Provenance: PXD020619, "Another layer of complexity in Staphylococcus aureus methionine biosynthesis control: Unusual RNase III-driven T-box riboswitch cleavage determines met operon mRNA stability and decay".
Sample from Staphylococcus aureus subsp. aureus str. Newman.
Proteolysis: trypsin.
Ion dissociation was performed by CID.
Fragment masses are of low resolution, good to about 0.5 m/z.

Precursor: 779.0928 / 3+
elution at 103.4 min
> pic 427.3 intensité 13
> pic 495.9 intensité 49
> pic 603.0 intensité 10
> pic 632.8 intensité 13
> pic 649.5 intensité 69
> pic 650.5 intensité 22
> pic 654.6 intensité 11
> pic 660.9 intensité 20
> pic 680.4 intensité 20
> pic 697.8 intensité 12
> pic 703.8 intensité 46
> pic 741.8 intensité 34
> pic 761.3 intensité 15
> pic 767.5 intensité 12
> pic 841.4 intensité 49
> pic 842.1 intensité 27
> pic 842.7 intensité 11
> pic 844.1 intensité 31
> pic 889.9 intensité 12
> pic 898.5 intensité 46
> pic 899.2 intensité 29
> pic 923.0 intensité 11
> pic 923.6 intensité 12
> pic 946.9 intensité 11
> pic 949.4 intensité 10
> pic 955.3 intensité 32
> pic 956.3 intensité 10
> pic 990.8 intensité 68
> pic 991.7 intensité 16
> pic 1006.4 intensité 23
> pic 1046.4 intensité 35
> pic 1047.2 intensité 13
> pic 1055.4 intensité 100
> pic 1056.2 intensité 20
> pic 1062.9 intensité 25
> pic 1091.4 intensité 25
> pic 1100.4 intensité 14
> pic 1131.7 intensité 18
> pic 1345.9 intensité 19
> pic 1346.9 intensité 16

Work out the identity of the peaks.
y19++ 1055.4; y6 649.5; y9 or y18++ 990.8; y9++ 495.9; y15++ 841.4; y19+++ 703.8; y16++ 898.5; y19-H2O++ 1046.4; y20+++ 741.8; y17++ 955.3; b15++ 844.1; b20++ 1091.4; b19++ 1062.9; b18++ 1006.4; y6 iso1 650.5; b12 1345.9; b10 1131.7; b12 iso1 1346.9; b4 427.3; b6 654.6; y11++ 603.0; b17++ 949.4

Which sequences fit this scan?
ILEAINPEK[Label:13C(6)15N(2)]DVDGFHPINIGK[Label:13C(6)15N(2)]
Reliability: firm